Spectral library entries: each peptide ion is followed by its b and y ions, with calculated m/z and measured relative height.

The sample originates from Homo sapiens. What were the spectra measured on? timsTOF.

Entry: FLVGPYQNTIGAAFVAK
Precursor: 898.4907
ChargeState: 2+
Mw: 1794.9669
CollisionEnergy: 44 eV
mz: [261.16, 317.22, 360.23, 464.29, 535.32, 606.36, 663.38, 677.37, 776.47, 805.42, 877.51, 991.56, 1119.62, 1282.68, 1379.73, 1436.75]
h: [78.0, 100.0, 95.6, 71.4, 68.1, 68.1, 61.5, 60.4, 11.0, 52.7, 16.5, 63.7, 52.7, 24.2, 40.6, 48.3]
label: ["b2", "y3", "b3", "y4", "y5", "y6", "y7", "b6", "y8", "b7", "y9", "y10", "y11", "y12", "y13", "y14"]

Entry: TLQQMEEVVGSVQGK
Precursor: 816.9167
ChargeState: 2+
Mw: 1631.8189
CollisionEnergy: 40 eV
mz: [215.14, 332.19, 343.20, 431.26, 471.26, 518.29, 575.31, 602.30, 674.38, 731.34, 773.45, 860.38, 902.49, 959.45, 1031.54, 1058.52, 1115.54, 1162.58, 1290.64, 1301.64, 1418.69]
h: [58.7, 13.2, 45.5, 26.3, 38.9, 16.2, 95.2, 100.0, 41.9, 56.9, 70.1, 44.3, 18.6, 33.5, 32.9, 64.1, 38.3, 24.5, 12.6, 34.7, 24.5]
label: ["b2", "y3", "b3", "y4", "b4", "y5", "y6", "b5", "y7", "b6", "y8", "b7", "y9", "b8", "y10", "b9", "b10", "y11", "y12", "b12", "y13"]

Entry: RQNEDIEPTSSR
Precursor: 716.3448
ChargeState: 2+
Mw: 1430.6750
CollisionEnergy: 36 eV
mz: [547.28, 643.28, 676.33, 789.41, 885.41, 904.44, 1275.58]
h: [36.1, 100.0, 56.3, 34.2, 19.0, 32.3, 36.7]
label: ["y5", "b5", "y6", "y7", "b7", "y8", "y11"]

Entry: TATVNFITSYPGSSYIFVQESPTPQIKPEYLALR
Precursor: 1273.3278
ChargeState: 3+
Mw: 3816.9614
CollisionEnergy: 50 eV
mz: [373.21, 487.25, 634.32, 664.39, 747.40, 764.43, 848.45, 871.48, 1360.72, 1485.77]
h: [36.7, 29.5, 77.7, 100.0, 31.7, 98.6, 28.1, 66.2, 23.0, 15.1]
label: ["b4", "b5", "b6", "y11++", "b7", "y6", "b8", "y15++", "y24++", "y26++"]

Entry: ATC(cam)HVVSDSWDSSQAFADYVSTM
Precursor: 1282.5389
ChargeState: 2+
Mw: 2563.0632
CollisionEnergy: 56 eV
mz: [338.14, 437.21, 569.25, 668.32, 870.38, 1132.50, 1143.49, 1258.52]
h: [98.4, 100.0, 48.5, 51.6, 32.3, 25.4, 6.9, 33.8]
label: ["y3", "y4", "b5", "b6", "b8", "y10", "b10", "b11"]

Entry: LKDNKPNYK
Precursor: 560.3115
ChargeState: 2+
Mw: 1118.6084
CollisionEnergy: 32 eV
mz: [242.19, 310.18, 357.21, 424.22, 471.26, 521.27, 599.35, 649.37, 696.40, 763.41, 810.45, 878.44, 973.51, 1006.53]
h: [3.1, 31.1, 11.9, 25.3, 20.8, 100.0, 28.3, 36.1, 13.1, 41.9, 26.7, 82.2, 19.7, 27.2]
label: ["b2", "y2", "b3", "y3", "b4", "y4", "b5", "y5", "b6", "y6", "b7", "y7", "b8", "y8"]

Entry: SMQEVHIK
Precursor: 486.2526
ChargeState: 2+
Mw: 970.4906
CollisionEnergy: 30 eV
mz: [347.14, 397.26, 476.18, 496.32, 575.25, 625.37, 753.43, 884.47]
h: [29.0, 32.1, 75.8, 27.4, 60.0, 46.3, 100.0, 17.4]
label: ["b3", "y3", "b4", "y4", "b5", "y5", "y6", "y7"]

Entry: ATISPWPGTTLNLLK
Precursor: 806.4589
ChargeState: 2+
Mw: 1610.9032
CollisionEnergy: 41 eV
mz: [373.21, 470.26, 656.34, 701.46, 753.39, 859.52, 956.58, 1012.51, 1142.66, 1239.71]
h: [36.7, 27.8, 24.9, 54.4, 6.5, 71.0, 100.0, 33.7, 26.0, 42.6]
label: ["b4", "b5", "b6", "y6", "b7", "y8", "y9", "b10", "y10", "y11"]

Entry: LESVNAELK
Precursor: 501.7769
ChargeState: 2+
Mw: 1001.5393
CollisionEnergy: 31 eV
mz: [330.17, 389.24, 460.28, 574.32, 614.31, 743.36, 760.42, 889.46]
h: [67.4, 44.4, 50.0, 75.0, 100.0, 16.7, 30.6, 49.3]
label: ["b3", "y3", "y4", "y5", "b6", "b7", "y7", "y8"]

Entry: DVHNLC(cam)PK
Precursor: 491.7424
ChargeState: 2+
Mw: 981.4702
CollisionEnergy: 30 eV
mz: [244.17, 404.20, 466.20, 517.28, 579.29, 631.32, 739.32, 768.38, 836.37, 867.45]
h: [66.7, 50.5, 90.9, 70.7, 100.0, 59.6, 42.4, 76.8, 31.3, 67.7]
label: ["y2", "y3", "b4", "y4", "b5", "y5", "b6", "y6", "b7", "y7"]

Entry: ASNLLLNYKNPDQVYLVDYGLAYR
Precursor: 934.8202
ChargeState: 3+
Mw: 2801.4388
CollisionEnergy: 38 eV
mz: [338.18, 386.20, 409.22, 499.29, 522.30, 579.32, 612.37, 616.82, 666.35, 672.35, 726.41, 736.38, 742.39, 785.91, 836.42, 857.42, 867.45, 889.48, 893.44, 956.48, 957.49, 973.52, 1031.04, 1069.57, 1096.04, 1131.62, 1152.59, 1209.13, 1232.63, 1331.70]
h: [49.6, 82.9, 41.4, 81.1, 50.4, 49.6, 88.3, 54.1, 79.3, 70.3, 10.8, 45.9, 53.2, 100.0, 89.2, 27.0, 78.4, 72.9, 45.0, 77.5, 96.4, 70.3, 52.2, 28.8, 61.3, 78.4, 66.7, 47.8, 48.7, 8.1]
label: ["y2", "b4", "y3", "b5", "y4", "y5", "b6", "y10++", "y11++", "b12++", "b7", "b13++", "y6", "b14++", "y14++", "y7", "b15++", "b8", "y15++", "y8", "y16++", "b17++", "b18++", "y9", "y18++", "b10", "y19++", "y20++", "y10", "y11"]

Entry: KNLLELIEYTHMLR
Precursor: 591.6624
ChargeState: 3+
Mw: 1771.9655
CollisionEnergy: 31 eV
mz: [278.65, 356.22, 419.24, 469.31, 531.77, 556.30, 598.36, 652.84, 657.35, 711.44, 765.92, 820.41, 949.46, 953.57, 1062.54]
h: [73.2, 51.2, 39.0, 53.7, 100.0, 23.6, 38.2, 72.4, 56.9, 52.1, 65.0, 44.7, 27.6, 57.7, 20.3]
label: ["y4++", "b6++", "y3", "b4", "y8++", "y4", "b5", "y10++", "y5", "b6", "y12++", "y6", "y7", "b8", "y8"]